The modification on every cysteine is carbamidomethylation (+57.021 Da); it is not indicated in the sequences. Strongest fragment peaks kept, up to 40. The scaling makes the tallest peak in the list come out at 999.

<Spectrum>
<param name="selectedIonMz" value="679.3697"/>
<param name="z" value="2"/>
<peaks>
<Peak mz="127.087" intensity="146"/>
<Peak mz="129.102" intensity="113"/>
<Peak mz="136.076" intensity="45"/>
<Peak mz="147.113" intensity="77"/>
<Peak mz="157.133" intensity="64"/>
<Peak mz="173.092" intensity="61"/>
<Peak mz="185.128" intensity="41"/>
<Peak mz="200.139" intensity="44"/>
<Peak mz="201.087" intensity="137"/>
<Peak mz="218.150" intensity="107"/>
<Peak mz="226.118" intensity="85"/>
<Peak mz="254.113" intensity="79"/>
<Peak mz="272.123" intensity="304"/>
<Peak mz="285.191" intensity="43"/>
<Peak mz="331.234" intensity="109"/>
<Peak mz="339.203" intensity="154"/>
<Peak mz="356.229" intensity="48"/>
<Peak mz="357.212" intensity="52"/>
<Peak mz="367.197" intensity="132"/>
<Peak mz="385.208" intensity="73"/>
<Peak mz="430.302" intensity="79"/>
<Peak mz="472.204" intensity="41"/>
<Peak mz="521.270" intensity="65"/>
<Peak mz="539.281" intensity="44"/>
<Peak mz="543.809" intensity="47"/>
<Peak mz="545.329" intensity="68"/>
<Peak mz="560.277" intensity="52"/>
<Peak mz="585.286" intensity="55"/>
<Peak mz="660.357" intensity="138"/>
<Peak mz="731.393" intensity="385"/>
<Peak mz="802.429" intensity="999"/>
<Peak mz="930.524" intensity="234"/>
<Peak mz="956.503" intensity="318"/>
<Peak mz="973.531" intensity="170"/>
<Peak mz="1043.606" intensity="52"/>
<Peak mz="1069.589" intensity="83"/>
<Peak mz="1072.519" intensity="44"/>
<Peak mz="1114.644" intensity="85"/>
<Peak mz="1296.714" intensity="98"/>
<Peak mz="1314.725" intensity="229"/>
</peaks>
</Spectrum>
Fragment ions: y1-H2O = 129.102 | y1 = 147.113 | int AL-CO = 157.133 | a2 = 173.092 | int AL = 185.128 | y2-H2O = 200.139 | b2 = 201.087 | y2 = 218.150 | b3-H2O = 254.113 | b3 = 272.123 | int LK(carb) = 285.191 | y3 = 331.234 | int ALK(carb) = 356.229 | a4 = 357.212 | b4-H2O = 367.197 | b4 = 385.208 | y4 = 430.302 | b5-NH3 = 539.281 | y10^2 = 543.809 | y5 = 545.329 | y6 = 660.357 | y7 = 731.393 | y8 = 802.429 | y9-NH3 = 956.503 | y9 = 973.531 | y10-NH3 = 1069.589
Proposed peptides:
1) EAALK(carb)AADDVLAK 90%
Mods: carbamylation on K5; Theoretical neutral mass: 1356.7249 Da; Precursor error: -0.0 ppm; Explained intensity: 73%; Bonds covered: 11 of 12; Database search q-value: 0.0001; Source protein: Universal stress protein (ALP65_03397, A0A069Q7U2); Protein positions: 60-72; Measured neutral mass: 1356.725 Da; Order not fixed by the main ion series: E1-A2

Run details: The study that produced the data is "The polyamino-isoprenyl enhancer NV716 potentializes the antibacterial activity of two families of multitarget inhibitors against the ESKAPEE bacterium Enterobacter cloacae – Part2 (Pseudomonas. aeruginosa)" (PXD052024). Origin (species): Pseudomonas aeruginosa BWHPSA046. The sample: strain: PAO1; material: total cell lysate; extract: streptavidin enrichment of desthiobiotin-clicked proteins. Proteins were subjected to digestion with trypsin. The instrument used was Q Exactive Plus. Where isotope peaks gave a fragment's charge, it was converted to its singly charged m/z.